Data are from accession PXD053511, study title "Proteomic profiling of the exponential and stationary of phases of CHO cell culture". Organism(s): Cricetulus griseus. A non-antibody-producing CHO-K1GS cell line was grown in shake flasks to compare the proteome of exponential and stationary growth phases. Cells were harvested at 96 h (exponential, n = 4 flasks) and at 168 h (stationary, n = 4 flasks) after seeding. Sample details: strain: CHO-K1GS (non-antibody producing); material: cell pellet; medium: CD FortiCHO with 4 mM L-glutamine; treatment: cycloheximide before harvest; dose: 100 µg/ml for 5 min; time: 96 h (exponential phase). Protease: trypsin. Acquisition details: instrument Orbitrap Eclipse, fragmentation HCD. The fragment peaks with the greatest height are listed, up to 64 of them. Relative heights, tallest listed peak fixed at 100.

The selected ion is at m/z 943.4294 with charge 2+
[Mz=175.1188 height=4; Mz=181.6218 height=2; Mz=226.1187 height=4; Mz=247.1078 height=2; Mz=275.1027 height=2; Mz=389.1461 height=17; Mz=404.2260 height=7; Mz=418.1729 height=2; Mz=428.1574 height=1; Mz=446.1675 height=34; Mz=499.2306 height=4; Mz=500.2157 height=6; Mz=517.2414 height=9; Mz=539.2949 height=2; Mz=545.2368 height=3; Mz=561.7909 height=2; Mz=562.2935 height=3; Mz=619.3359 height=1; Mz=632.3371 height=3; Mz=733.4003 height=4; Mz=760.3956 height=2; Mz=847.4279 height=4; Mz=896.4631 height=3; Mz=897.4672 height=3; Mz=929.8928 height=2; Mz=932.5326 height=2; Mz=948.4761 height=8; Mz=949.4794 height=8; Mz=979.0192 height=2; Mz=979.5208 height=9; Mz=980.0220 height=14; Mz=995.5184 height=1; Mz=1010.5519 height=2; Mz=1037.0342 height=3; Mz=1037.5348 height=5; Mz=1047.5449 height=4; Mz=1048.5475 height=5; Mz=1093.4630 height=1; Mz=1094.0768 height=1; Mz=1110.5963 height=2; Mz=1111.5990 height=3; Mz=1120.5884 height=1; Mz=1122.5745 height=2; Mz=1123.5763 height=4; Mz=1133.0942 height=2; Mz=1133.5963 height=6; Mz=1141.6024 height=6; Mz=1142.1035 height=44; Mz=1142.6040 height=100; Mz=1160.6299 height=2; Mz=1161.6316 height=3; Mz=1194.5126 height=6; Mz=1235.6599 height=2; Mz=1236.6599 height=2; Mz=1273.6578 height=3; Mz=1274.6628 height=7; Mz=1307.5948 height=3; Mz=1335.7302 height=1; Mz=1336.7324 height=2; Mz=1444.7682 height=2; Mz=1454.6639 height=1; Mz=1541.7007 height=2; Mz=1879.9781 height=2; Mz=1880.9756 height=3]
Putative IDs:
#1 ALC(cam)SFITEDEVEWMR [90%]
PTMs: carbamidomethylation on C3; Chemical formula: C82H124N20O27S2; Monoisotopic mass: 1884.8386 Da; Mass error: +3.0 ppm; Share of listed intensity explained: 4%; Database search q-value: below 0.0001; Protein's organism: Cricetulus griseus; Order not fixed by the main ion series: A1-C3, E8-M14
Annotated peaks:
mz,ion
175.1188,y1+
1093.4630,y8+
1194.5126,y9+
1307.5948,y10+
1454.6639,y11+
1541.7007,y12+
Likely co-fragmented peptide: LAQEGIYTLYPFINSR (2+), giving y6+ 733.4003, y7+ 896.4631, y9+ 1110.5963, y10+ 1273.6578